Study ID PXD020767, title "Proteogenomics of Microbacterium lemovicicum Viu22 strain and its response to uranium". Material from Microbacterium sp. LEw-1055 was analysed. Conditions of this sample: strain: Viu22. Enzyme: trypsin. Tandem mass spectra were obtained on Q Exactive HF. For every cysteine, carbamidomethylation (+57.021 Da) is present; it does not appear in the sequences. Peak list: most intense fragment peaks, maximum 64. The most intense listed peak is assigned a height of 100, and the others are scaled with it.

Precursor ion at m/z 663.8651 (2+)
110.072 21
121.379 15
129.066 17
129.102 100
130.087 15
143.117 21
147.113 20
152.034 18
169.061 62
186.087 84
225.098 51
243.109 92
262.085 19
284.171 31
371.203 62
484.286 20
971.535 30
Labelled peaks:
y1+ +K: 147.113
y2+ +H: 284.171
y3+ +S: 371.203
y4+ +I: 484.286
y8+: 971.535
b2+ +GQ: 186.087
b3+ +G: 243.109
y1-H2O+: 129.102
y1-NH3+: 130.087
b2-NH3+: 169.061
b3-H2O+: 225.098
int. TC: 262.085
H immonium: 110.072
Possible peptides:
* GQGITCIIISHK	99%
Calculated mass: 1325.7126 Da
Mass error: +2.3 ppm
Cleavages seen: 7 of 11
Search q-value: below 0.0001
Source protein: ABC transporter ATP-binding protein (RSA3_00775, A0A147FCF7)
Precursor neutral mass: 1325.716 Da
Stretches of unproven order: G1-Q2, T5-I8